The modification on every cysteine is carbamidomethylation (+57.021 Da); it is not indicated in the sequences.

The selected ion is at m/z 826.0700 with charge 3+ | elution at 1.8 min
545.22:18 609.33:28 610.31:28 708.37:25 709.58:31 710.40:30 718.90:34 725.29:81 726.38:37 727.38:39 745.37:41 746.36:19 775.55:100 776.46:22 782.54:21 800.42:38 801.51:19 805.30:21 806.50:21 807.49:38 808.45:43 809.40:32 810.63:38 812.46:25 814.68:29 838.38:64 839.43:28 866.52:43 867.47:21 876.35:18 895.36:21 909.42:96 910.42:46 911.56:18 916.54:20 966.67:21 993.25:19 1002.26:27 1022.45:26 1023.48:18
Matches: unidentified

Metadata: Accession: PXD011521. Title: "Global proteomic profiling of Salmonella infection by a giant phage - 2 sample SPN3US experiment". Digestion enzyme: trypsin. The instrument was LTQ Orbitrap Velos. Low-resolution MS/MS; allow 0.5 m/z on fragment masses.